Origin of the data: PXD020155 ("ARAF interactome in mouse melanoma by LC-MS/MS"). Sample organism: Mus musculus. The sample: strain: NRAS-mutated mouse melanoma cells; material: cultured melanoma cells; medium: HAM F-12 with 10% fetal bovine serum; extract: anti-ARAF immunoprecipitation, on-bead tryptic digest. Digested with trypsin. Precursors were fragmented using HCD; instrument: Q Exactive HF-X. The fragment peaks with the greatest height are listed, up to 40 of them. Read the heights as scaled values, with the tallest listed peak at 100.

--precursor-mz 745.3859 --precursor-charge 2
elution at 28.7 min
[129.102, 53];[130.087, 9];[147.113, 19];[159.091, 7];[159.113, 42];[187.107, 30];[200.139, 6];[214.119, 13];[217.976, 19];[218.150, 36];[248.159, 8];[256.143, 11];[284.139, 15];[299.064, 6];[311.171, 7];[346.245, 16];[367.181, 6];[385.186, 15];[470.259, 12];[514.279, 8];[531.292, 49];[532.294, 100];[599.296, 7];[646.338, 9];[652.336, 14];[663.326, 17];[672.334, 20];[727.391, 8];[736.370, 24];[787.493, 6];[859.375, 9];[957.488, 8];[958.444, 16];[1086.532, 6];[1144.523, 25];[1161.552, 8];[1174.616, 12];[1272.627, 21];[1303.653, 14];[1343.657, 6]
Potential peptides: {"SVEEEERVWKAK": 0.99}
Precursor mass error: -0.0 ppm; Intensity explained: 57%; Backbone bonds with an ion: 8 of 11; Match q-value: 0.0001; Protein's organism: Mus musculus; Precursor neutral mass: 1488.757 Da; Residues whose order the peaks leave open: S1-V2
Matched peaks: y1-H2O (129.102) | y1-NH3 (130.087) | y1 (147.113) | immonium W (159.091) | a2 (159.113) | b2 (187.107) | y2-H2O (200.139) | y2 (218.150) | y3 (346.245) | y8-H2O^2 (514.279) | y10^2 (652.336) | b11-H2O^2 (663.326) | b11^2 (672.334) | prec-H2O^2 (736.370) | y6 (787.493) | b7 (859.375) | b8 (958.444) | b9 (1144.523) | y9 (1174.616) | b10 (1272.627) | y10 (1303.653) | b11 (1343.657)